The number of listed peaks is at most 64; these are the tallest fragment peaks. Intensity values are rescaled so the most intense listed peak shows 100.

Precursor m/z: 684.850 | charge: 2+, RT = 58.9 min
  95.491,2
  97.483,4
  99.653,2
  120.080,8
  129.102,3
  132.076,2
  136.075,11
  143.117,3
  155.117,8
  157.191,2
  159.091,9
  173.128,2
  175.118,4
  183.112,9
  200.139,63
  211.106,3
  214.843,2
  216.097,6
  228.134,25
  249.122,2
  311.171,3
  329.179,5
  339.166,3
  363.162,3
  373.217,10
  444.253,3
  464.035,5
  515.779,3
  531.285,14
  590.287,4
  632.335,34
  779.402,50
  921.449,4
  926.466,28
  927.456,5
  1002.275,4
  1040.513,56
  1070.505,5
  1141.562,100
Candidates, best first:
  NITNFFTSAPTR (firm)
Formula: C61H93N17O19
Theoretical neutral mass: 1367.6834 Da
Bonds covered: 9 of 11
Source protein: Uncharacterized protein (GSPATT00028825001, A0BGX3)
Precursor neutral mass: 1367.685 Da
Residues whose order the peaks leave open: N1-I2, P10-T11
Labelled peaks: y10 at 1141.562; a2 at 200.139; y9 at 1040.513; y7 at 779.402; y6 at 632.335; y8 at 926.466; b2 at 228.134; y5 at 531.285; y3 at 373.217; imm F at 120.080; int. TN at 216.097; b3 at 329.179; y1 at 175.118; b5 at 590.287; b3-18 at 311.171; int. TNF at 363.162; y4 at 444.253; b2-17 at 211.106; int. FT at 249.122

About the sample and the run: The sample was prepared from Paramecium tetraurelia. Cleaved with trypsin. Analysis was carried out on timsTOF Pro 2.